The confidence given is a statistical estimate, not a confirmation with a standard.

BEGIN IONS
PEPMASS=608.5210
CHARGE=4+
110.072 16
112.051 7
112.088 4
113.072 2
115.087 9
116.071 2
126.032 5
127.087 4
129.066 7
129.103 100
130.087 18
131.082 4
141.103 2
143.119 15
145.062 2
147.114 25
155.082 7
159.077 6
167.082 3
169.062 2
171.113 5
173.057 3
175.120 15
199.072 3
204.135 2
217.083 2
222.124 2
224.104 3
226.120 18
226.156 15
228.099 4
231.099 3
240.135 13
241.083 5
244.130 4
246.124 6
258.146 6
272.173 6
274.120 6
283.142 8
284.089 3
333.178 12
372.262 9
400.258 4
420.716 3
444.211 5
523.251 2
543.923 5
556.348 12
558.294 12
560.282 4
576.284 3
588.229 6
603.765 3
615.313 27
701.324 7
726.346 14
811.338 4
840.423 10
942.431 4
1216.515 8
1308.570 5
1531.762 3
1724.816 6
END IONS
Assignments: 147.114: y1+ +K; 333.178: y3+ +GE; 558.294: y5+ +PQ; 615.313: y6+ +G; 840.423: y8+ +PQ; 420.716: y8++; 173.057: b2+ +DG; 588.229: b6+; 129.103: y1-H2O+; 130.087: y1-NH3+; 258.146: y2-H2O+; 444.211: y4-NH3+; 726.346: y7-NH3+; 228.099: b5-H2O++; 1216.515: b13-H2O+; 145.062: a2+; 283.142: internal GPQ
Matches:
1. DGDKGDKGDTGSTGQDGPQGPQGEK | 0.90
Molecular formula: C95H151N31O44; Theoretical neutral mass: 2430.0531 Da; Error: +0.7 ppm; Explained intensity: 49%; Measured neutral mass: 2430.055 Da; Stretches of unproven order: D1-G2, D3-D6, K7-G17, P18-Q19, P21-Q22, G23-E24

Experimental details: Sample origin: Exaiptasia diaphana. Conditions of this sample: material: whole anemones; extract: TiO2 phosphopeptide enrichment after high pH fractionation. The enzyme used for digestion was trypsin. Where isotope peaks gave a fragment's charge, it was converted to its singly charged m/z.